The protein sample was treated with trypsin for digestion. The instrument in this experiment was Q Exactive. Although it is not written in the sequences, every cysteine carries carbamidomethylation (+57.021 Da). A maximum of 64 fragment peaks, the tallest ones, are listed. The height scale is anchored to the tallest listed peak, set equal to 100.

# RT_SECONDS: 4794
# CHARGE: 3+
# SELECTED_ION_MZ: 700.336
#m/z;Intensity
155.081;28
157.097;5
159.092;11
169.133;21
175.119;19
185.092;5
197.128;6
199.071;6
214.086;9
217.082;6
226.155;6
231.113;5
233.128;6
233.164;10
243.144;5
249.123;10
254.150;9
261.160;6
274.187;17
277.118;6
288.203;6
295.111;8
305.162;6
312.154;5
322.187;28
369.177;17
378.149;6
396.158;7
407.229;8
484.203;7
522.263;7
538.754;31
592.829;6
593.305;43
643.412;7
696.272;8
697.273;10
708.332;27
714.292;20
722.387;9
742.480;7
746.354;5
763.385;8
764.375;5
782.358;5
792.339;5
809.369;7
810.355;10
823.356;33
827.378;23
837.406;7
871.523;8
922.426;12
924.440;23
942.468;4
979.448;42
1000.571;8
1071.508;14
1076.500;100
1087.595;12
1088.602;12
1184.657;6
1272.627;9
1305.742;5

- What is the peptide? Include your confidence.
  FM[Oxidation]TFGNIPVPGVDDAAEFR
Confidence: confident

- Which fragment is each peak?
  y1	175.119
y2	322.187
y4	522.263
y5	593.305
y6	708.332
y7	823.356
y8	922.426
y9	979.448
y10	1076.500
y10^2	538.754
y12	1272.627
b2	295.111
b3	396.158
b6	714.292
b7	827.378
y2-NH3	305.162
b2-CH4SO	231.113
b3-H2O	378.149
b6-NH3	697.273
b7-H2O	809.369
b7-NH3	810.355
int(PG)	155.081
int(GV)	157.097
int(PV-CO)	169.133
int(PV)	197.128
int(TF)	249.123
int(VPG)	254.150
int(EF)	277.118
int(PGVD)	369.177
int(PGVDD)	484.203

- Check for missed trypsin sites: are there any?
  None present.

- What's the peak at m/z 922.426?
  At m/z 922.426: y8, corresponding to the last 8 residues (VDDAAEFR), charge 1+.